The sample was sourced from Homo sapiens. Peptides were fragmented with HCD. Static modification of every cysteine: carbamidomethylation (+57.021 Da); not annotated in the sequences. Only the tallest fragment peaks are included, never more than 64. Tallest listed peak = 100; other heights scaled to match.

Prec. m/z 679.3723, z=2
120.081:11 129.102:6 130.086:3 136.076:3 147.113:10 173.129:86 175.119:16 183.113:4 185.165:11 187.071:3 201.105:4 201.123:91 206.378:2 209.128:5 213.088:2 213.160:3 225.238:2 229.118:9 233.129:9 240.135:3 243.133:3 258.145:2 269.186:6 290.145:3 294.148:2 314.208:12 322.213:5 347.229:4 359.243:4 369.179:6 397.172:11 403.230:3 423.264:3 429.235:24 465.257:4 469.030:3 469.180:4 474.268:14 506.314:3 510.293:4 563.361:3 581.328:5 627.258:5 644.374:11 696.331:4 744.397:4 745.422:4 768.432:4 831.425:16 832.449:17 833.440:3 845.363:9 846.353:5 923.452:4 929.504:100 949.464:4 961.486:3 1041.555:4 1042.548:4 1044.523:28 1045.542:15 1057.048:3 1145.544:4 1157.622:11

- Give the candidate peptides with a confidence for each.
  SLLDPSTGLALDR
Confidence: 0.99

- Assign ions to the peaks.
  y9 (929.504); b2 (201.123); a2 (173.129); b4 (429.235); y8 (832.449); y1 (175.119); y4 (474.268); b3 (314.208); y6 (644.374); y11 (1157.622); LD internal (229.118); y9^2 (465.257); y7 (745.422); b2-18 (183.113); y3 (403.230); y2 (290.145); DP internal (213.088)